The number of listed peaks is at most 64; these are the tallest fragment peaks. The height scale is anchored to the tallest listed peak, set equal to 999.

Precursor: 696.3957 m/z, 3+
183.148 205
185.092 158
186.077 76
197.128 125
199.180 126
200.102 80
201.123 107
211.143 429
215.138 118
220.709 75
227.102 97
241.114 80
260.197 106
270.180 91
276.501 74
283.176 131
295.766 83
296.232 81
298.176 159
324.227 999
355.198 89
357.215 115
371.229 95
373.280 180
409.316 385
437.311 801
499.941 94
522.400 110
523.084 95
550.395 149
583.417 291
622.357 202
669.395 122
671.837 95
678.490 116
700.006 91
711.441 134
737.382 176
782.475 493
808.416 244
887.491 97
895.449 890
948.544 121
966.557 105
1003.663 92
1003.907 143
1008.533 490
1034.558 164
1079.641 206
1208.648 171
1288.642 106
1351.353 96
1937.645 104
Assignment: PGKTTLLAPSILSADFTNLK (prob. 99%)
Modified residues: none
Monoisotopic mass: 2086.1674 Da
Bonds covered: 11 of 19
Source protein: Ribulose-phosphate 3-epimerase (rpe, Q8KBW2)
Stretches of unproven order: P1-K3, T4-L7, F16-N18, L19-K20
Annotated peaks: 260.197 = y(2), 622.357 = y(5), 737.382 = y(6), 808.416 = y(7), 895.449 = y(8), 1008.533 = y(9), 1208.648 = y(11), 283.176 = b(3), 711.441 = b(7), 782.475 = b(8), 966.557 = b(10), 1079.641 = b(11), 357.215 = y(3)-NH3, 948.544 = b(10)-H2O, 298.176 = int(PSI)

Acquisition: The sample analysed here came from Chlorobaculum tepidum TLS. Digest: trypsin. The method of fragmentation was HCD.